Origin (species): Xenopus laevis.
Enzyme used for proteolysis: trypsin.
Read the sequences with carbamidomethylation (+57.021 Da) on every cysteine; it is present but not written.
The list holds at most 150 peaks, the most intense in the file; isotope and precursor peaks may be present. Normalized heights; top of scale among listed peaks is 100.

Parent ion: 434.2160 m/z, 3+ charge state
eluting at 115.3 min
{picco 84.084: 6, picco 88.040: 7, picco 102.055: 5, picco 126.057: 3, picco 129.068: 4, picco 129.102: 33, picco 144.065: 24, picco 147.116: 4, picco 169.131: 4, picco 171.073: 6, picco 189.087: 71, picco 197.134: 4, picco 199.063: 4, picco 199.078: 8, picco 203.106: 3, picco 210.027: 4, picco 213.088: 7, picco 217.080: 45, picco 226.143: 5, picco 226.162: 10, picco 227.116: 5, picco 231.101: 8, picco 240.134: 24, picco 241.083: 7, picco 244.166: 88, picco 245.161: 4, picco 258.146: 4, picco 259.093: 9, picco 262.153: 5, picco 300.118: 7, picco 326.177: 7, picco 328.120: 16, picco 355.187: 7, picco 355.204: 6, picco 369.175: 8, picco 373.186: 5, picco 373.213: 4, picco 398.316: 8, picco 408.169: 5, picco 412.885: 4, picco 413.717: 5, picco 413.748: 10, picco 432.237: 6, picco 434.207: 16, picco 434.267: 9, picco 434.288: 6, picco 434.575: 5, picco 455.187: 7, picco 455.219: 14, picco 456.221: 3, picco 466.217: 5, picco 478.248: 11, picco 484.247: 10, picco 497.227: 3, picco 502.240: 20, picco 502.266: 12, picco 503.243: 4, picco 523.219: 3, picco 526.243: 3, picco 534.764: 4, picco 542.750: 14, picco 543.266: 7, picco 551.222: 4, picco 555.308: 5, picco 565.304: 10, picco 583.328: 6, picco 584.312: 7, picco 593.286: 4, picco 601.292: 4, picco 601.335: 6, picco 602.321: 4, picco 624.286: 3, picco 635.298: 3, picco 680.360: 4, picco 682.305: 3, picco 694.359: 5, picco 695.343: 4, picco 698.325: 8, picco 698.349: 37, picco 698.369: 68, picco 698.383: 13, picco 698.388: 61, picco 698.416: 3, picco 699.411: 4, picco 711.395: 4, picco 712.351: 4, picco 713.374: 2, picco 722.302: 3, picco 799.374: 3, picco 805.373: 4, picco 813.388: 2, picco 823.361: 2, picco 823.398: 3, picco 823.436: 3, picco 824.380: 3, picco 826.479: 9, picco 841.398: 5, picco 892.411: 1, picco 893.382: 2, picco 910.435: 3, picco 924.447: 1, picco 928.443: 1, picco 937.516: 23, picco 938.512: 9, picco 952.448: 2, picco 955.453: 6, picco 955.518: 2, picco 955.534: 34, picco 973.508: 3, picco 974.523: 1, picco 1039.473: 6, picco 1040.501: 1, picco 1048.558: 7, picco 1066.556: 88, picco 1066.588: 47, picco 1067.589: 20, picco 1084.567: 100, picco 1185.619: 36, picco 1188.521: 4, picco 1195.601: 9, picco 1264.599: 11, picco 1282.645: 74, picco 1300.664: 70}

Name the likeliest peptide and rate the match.
DTEEKPVEEPK, almost certain, 99%

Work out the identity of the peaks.
147.116: y1; 244.166: y2; 373.213: y3; 502.240: y4; 601.335: y5; 698.369: y6; 826.479: y7; 413.748: y7^2+; 955.534: y8; 478.248: y8^2+; 1084.567: y9; 1185.619: y10; 593.286: y10^2+; 217.080: b2; 799.374: b7; 928.443: b8; 129.102: y1-18; 226.162: y2-18; 355.204: y3-18; 484.247: y4-18; 583.328: y5-18; 584.312: y5-17; 680.360: y6-18; 937.516: y8-18; 1066.556: y9-18; 199.078: b2-18; 328.120: b3-18; 682.305: b6-18; 910.435: b8-18; 1039.473: b9-18; 88.040: a1; 189.087: a2; 197.134: int(PV); 203.106: int(TE-28); 213.088: int(TE-18); 231.101: int(TE); 240.134: int(EK-18); 241.083: int(EE-18); 258.146: int(EK); 259.093: int(EE); 326.177: int(PVE); 455.219: int(PVEE); 84.084: imm. K-17; 102.055: imm. E; 456.221: int(PVEE) isotope; 503.243: y4 isotope; 938.512: y8-18 isotope

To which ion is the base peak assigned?
The m/z 1084.567 peak is y9, meaning the last 9 residues (EEKPVEEPK), charge 1+.

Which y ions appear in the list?
y1, y2, y3, y4, y5, y6, y7, y8, y9 and y10.

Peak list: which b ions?
b2, b7 and b8.

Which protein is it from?
MGC115708 protein (MGC115708, Q4V7H5), residues 131 to 141 (not unique: other genes encoding it, 1).